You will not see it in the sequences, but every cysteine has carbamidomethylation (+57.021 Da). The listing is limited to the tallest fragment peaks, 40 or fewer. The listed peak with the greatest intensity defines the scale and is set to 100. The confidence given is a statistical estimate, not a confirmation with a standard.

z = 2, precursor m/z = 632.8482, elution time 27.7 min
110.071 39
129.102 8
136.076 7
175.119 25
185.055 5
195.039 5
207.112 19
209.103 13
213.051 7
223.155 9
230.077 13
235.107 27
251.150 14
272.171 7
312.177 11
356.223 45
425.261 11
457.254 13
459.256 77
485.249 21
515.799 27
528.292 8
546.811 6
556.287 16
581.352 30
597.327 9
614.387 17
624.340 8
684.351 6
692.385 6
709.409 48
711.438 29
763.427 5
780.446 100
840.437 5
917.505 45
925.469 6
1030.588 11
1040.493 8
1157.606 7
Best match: AYLHAQGVIHR
Assignment confidence: secure
Elemental formula: C57H89N19O14 | Precursor mass error: -1.4 ppm | Share of listed intensity explained: 79% | Protein: Serine/threonine-protein kinase PAK 6 (PAK6, Q9NQU5) | Neutral mass: 1263.682 Da | Order not fixed by the main ion series: G7-V8
Explained peaks: 110.07 is immonium H; 136.08 is immonium Y; 175.12 is y1+; 207.11 is a2+; 209.10 is internal-HA; 223.16 is internal-LH-CO; 235.11 is b2+; 251.15 is internal-LH; 312.18 is y2+; 425.26 is y3+; 457.25 is a4+; 459.26 is y8++; 485.25 is b4+; 515.80 is y9++; 528.29 is a5+; 556.29 is b5+; 581.35 is y5+; 597.33 is y10++; 624.34 is precursor-NH3++; 684.35 is b6+; 692.39 is y6-NH3+; 709.41 is y6+; 763.43 is y7-NH3+; 780.45 is y7+; 840.44 is b8+; 917.51 is y8+; 1030.59 is y9+

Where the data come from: Species of origin: Homo sapiens. Peptide fragmentation: HCD.